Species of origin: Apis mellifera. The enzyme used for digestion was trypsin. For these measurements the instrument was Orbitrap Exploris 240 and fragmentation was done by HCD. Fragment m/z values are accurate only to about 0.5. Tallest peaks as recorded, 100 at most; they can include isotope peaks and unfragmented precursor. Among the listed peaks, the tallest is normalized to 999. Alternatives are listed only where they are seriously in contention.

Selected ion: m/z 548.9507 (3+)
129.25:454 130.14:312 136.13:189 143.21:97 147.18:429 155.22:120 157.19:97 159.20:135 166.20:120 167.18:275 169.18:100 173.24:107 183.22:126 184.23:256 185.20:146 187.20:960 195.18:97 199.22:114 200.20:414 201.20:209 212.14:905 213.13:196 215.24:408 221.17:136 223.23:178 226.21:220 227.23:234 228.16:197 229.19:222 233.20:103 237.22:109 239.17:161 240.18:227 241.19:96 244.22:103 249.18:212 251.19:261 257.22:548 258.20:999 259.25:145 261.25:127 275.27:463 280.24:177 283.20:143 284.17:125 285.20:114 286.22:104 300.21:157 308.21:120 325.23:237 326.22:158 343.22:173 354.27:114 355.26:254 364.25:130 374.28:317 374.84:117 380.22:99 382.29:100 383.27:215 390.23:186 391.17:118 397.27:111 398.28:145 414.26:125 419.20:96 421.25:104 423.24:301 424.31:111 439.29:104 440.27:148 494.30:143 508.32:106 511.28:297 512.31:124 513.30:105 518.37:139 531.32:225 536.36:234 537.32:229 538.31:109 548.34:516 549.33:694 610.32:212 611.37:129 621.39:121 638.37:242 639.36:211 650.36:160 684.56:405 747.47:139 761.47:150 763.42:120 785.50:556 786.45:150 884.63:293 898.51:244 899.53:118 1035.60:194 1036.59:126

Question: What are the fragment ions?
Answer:
147.18  y(1) +K
275.27  y(2) +Q
390.23  y(3) +D
537.32  y(4) +F
638.37  y(5) +T
785.50  y(6) +F
898.51  y(7) +L
1035.60  y(8) +H
518.37  y(8)++
212.14  b(2) +PN
325.23  b(3) +I
440.27  b(4) +D
511.28  b(5) +A
610.32  b(6) +V
747.47  b(7) +H
374.28  b(7)++
257.22  y(2)-H2O
258.20  y(2)-NH3
308.21  b(3)-NH3
423.24  b(4)-NH3
494.30  b(5)-NH3
424.31  b(4)-NH3 isotope
512.31  b(5) isotope
538.31  y(4) isotope
786.45  y(6) isotope
899.53  y(7) isotope
1036.59  y(8) isotope

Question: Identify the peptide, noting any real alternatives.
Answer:
- PNIDAVHLFTFDQK (confidence 0.99)